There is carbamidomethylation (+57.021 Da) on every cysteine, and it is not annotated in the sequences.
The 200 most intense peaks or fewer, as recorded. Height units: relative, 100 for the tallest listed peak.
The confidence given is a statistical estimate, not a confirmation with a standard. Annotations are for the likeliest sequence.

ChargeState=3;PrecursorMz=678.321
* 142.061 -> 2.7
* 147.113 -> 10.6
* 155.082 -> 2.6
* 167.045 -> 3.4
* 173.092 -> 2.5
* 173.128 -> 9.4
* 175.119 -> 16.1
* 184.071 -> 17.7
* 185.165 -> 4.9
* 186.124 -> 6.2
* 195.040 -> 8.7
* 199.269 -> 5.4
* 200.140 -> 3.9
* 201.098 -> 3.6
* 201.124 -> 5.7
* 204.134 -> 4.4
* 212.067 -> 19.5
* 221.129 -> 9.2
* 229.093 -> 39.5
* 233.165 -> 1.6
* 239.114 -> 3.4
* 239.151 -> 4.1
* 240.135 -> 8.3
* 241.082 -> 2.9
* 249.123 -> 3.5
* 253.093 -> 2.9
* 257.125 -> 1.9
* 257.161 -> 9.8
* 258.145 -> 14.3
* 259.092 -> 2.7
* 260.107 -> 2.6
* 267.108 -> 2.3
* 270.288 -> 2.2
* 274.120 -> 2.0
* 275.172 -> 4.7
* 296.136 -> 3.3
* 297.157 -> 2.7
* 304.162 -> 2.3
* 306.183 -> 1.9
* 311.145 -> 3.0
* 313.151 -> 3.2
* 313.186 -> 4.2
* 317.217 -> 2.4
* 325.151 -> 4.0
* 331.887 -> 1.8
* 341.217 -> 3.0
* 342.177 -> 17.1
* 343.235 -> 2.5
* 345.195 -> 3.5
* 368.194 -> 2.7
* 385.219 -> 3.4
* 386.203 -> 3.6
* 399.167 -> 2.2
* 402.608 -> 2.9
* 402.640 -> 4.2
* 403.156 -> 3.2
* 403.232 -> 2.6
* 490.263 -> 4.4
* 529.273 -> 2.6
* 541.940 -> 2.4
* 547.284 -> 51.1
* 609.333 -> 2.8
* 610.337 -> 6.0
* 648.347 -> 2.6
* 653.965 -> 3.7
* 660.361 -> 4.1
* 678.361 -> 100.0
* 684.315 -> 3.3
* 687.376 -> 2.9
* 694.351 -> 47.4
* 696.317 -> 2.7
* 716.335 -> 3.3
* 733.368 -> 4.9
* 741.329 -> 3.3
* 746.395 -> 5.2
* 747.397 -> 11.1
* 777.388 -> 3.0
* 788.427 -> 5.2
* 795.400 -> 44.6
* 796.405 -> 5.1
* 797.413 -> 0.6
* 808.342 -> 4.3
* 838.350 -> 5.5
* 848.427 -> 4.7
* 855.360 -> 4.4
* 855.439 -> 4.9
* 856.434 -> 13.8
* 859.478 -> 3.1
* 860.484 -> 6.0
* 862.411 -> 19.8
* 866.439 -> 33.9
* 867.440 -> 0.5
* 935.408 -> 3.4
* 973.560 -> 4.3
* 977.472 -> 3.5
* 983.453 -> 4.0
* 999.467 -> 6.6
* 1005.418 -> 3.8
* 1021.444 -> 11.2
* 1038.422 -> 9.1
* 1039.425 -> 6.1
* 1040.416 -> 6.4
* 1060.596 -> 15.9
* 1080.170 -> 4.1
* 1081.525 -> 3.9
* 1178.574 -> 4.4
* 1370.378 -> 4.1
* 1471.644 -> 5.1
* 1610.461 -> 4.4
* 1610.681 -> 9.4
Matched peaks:
y1 147.113
y2 275.172
y3 403.232
y4 490.263
y5 547.284
y6 694.351
y7 795.400
y8 866.439
y10 1081.525
y11 1178.574
b2 229.093
b3 342.177
b6 741.329
y2-H2O 257.161
y2-NH3 258.145
y3-H2O 385.219
y3-NH3 386.203
y5-H2O 529.273
y7-H2O 777.388
y8-H2O 848.427
y9-NH3 977.472
b2-NH3 212.067
b3-NH3 325.151
b8-NH3 838.350
b9-NH3 935.408
b10-H2O 1021.444
a2 201.098
internal GP 155.082
internal AT 173.092
internal TF-CO 221.129
internal TF 249.123
internal DH 253.093
internal QQ 257.125
internal PSQ 313.151
y7 M+1 796.405
y7 M+2 797.413
y8 M+1 867.440
First choice: NNLFDHGGPSQATFGSQQK, probability 0.99
PTMs: none
Molecular formula: C87H129N27O30
Share of listed intensity explained: 46%
Backbone bonds with an ion: 13 of 18

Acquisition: Sample species: Schistosoma mansoni. Conditions of this sample: material: esophageal fragment; time: adult, 45 days after mouse infection. Enzymatic digestion was performed using trypsin.